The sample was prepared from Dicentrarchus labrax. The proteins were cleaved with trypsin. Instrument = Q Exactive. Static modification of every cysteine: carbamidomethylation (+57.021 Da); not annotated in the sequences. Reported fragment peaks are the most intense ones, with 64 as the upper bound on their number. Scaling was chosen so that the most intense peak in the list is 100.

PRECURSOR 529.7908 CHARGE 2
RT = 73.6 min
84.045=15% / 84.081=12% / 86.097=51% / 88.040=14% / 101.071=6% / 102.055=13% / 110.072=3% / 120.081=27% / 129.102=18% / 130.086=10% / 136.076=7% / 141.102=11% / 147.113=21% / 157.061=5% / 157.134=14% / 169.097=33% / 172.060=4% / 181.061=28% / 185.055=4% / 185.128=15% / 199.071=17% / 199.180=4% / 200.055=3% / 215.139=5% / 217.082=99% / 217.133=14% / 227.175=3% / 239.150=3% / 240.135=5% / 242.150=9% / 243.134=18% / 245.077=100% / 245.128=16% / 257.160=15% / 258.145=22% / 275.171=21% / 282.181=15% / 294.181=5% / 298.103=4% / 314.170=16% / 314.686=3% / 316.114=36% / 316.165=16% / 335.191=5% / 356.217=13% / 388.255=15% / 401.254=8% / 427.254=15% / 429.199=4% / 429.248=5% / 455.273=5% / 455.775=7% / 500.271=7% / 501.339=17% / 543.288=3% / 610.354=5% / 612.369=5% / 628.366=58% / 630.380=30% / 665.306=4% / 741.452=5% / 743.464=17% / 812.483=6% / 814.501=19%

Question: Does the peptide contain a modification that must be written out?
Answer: None to report.

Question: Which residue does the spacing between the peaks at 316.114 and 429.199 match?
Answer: Difference 113.085, in line with leucine or isoleucine (L/I) (residue mass 113.084).

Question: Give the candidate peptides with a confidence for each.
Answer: DEALELIQK
P(correct): 99%
Alternatives: none

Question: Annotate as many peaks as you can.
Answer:
245.077 b2
217.082 a2
86.097 imm L/I
316.114 b3
630.380 y5
258.145 y2-NH3
275.171 y2
147.113 y1
814.501 y7
129.102 y1-H2O
243.134 internal-LE
501.339 y4
743.464 y6
314.170 internal-EAL
84.045 imm E-H2O
185.128 internal-AL
427.254 internal-ALEL
388.255 y3
257.160 y2-H2O
88.040 a1
157.134 internal-AL-CO
102.055 imm E
356.217 internal-LEL
84.081 imm K-NH3
130.086 y1-NH3
242.150 internal-IQ
101.071 imm Q
612.369 y5-H2O
215.139 internal-LE-CO
298.103 b3-H2O
429.199 b4
199.180 internal-LI-CO
227.175 internal-LI

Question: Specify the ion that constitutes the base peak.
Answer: The ion b2 accounts for m/z 245.077: the first 2 residues (DE), charge 1+.

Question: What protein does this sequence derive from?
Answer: Peptidyl-prolyl cis-trans isomerase (pin1, A0A8C4HFF3), residues 76 to 84.

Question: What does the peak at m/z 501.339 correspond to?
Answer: The peak at m/z 501.339 is assigned to y4, which represents the last 4 residues (LIQK), charge 1+.

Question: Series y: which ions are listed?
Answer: y1, y2, y3, y4, y5, y6 and y7.